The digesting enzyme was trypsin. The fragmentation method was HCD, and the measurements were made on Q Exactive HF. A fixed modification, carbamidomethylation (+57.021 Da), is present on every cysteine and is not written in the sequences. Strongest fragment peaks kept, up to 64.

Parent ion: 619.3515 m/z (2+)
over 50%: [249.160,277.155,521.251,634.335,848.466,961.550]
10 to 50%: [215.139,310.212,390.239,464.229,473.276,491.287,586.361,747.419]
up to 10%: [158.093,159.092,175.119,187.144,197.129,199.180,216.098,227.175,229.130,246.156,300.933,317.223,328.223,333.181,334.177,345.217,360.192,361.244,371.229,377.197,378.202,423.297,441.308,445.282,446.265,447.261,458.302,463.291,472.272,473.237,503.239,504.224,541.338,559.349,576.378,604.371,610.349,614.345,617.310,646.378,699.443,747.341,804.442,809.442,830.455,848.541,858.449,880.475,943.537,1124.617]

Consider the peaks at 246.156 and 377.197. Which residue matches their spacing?
The separation is 131.041, consistent with methionine (M) at residue mass 131.040.

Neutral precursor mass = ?
Subtract 1.00728 from the m/z and multiply the result by 2: 1236.688 Da.

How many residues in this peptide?
Number of residues: 11.

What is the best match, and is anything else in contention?
LYITILGSMAR - 0.99

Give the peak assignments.
* 158.093 = y1-17
* 175.119 = y1
* 187.144 = internal-IT-28
* 197.129 = internal-IT-18
* 199.180 = internal-IL-28
* 215.139 = internal-IT
* 227.175 = internal-IL
* 229.130 = y2-17
* 246.156 = y2
* 249.160 = a2
* 277.155 = b2
* 310.212 = internal-ITI-18
* 328.223 = internal-ITI
* 360.192 = internal-YIT-18
* 371.229 = internal-ILGS
* 377.197 = y3
* 378.202 = internal-YIT
* 390.239 = b3
* 441.308 = internal-ITIL
* 463.291 = a4
* 464.229 = y4
* 472.272 = y9-18^2
* 473.276 = b4-18
* 491.287 = b4
* 503.239 = y5-18
* 504.224 = y5-17
* 521.251 = y5
* 576.378 = a5
* 586.361 = b5-18
* 604.371 = b5
* 610.349 = p-18^2
* 617.310 = y6-17
* 634.335 = y6
* 699.443 = b6-18
* 747.419 = y7
* 830.455 = y8-18
* 848.466 = y8
* 943.537 = y9-18
* 961.550 = y9
* 1124.617 = y10

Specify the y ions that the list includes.
y1, y2, y3, y4, y5, y6, y7, y8, y9 and y10.

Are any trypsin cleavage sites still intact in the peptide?
None were missed.

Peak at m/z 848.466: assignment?
Ion: y8. m/z: 848.466. Corresponds to the last 8 residues (TILGSMAR), charge 1+.